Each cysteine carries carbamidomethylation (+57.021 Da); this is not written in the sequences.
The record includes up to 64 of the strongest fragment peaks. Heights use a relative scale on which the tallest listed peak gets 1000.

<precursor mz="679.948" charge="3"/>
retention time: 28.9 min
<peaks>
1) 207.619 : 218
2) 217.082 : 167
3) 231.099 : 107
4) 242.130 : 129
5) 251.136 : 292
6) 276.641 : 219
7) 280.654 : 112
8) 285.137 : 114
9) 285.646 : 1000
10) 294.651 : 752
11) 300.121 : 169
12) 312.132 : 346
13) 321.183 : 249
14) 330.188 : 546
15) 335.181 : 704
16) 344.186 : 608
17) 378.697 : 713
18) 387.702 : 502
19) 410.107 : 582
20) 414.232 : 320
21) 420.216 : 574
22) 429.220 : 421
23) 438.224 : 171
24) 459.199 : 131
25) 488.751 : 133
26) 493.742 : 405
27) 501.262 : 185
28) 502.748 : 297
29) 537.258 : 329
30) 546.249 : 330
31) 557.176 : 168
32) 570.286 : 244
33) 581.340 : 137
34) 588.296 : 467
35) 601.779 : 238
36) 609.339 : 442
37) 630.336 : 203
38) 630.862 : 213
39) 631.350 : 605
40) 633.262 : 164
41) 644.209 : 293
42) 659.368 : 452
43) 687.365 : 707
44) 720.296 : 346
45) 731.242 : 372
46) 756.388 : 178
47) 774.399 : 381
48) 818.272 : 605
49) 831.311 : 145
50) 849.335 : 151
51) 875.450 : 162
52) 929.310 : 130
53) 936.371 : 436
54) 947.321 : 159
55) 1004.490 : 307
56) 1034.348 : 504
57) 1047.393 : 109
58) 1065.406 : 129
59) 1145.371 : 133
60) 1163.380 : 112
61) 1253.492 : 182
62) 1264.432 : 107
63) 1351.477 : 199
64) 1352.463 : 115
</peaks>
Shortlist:
* R(+6)GGHSSVSTESESSSFHSS(ph)	99%
Chemical formula: C71[13C]6H119N26O37P | Intensity explained: 77% | Bond coverage: 13 of 18 | Species: Homo sapiens | Precursor neutral mass: 2036.822 Da
Identified fragments: 410.107 -> y3+, 557.176 -> y4+, 644.209 -> y5+, 731.242 -> y6+, 818.272 -> y7+, 947.321 -> y8+, 1034.348 -> y9+, 1264.432 -> y11+, 1351.477 -> y12+, 414.232 -> b4+, 207.619 -> b4++, 501.262 -> b5+, 251.136 -> b5++, 588.296 -> b6+, 294.651 -> b6++, 687.365 -> b7+, 344.186 -> b7++, 774.399 -> b8+, 387.702 -> b8++, 875.450 -> b9+, 438.224 -> b9++, 1004.490 -> b10+, 502.748 -> b10++, 312.132 -> y3-H3PO4+, 459.199 -> y4-H3PO4+, 633.262 -> y6-H3PO4+, 720.296 -> y7-H3PO4+, 849.335 -> y8-H3PO4+, 929.310 -> y8-H2O+, 936.371 -> y9-H3PO4+, 1065.406 -> y10-H3PO4+, 1253.492 -> y12-H3PO4+, 242.130 -> b5-H2O++, 570.286 -> b6-H2O+, 285.646 -> b6-H2O++, 335.181 -> b7-H2O++, 756.388 -> b8-H2O+, 378.697 -> b8-H2O++, 429.220 -> b9-H2O++, 493.742 -> b10-H2O++, 537.258 -> b11-H2O++, 601.779 -> b12-H2O++, 659.368 -> a7+, 217.082 -> int. ES, 231.099 -> int. TE, 285.137 -> int. FH

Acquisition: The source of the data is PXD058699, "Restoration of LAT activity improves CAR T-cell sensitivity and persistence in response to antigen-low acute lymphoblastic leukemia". Sample from Homo sapiens. Sample details: strain: Jurkat (CD22BBz CAR clone) co-incubated with NALM6; material: cells; time: 15 min co-incubation; extract: phosphopeptides (TiO2 and Fe-NTA enrichment); fraction: high pH fraction 11. Protease used: trypsin. The measurements used Q Exactive HF-X as the mass spectrometer and HCD for fragmentation.